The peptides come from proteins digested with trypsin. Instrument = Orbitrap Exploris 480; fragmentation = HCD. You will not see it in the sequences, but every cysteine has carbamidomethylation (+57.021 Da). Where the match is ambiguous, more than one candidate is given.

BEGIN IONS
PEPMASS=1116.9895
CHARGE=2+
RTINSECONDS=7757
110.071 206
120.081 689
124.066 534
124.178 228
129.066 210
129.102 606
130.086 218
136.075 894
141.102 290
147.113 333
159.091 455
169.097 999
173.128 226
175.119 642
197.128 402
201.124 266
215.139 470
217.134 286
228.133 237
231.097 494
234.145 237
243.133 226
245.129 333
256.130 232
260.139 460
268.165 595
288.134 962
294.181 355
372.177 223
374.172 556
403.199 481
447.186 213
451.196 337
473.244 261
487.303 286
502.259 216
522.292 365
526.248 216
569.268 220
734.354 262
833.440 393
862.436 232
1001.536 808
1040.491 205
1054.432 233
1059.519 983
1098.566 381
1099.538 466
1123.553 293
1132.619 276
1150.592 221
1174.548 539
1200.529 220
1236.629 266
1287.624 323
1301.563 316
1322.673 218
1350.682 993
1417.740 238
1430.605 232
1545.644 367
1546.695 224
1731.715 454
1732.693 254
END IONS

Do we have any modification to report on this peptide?
Negative.

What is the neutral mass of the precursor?
Neutral mass = 2 × (m/z − 1.00728) = 2231.964 Da.

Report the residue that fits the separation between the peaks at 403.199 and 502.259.
It works out to 99.060, which fits valine (V) (residue mass 99.068).

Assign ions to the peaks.
120.081 imm(F) | 129.102 y1-H2O | 403.199 b4 | 159.091 imm(W) | 1731.715 y13 | 1545.644 y12 | 522.292 y4 | 294.181 y2 | 147.113 y1 | 1301.563 y10 | 1430.605 y11 | 1200.529 y9 | 130.086 y1-NH3 | 502.259 b5 | 1040.491 y8

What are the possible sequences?
FSPAVWDETCNCMLDIFK
Confidence: 99%
Probable co-eluting peptide: LTRPGSSYFNLNPFEVLQIDPEVTDEEIK, charge 3, m/z 1117.56; its peaks: 215.139 b2 | 734.354 y6 | 862.436 b8 | 1059.519 y9 | 1123.553 b10 | 1174.548 y10 | 1236.629 b11 | 1287.624 y11 | 1350.682 b12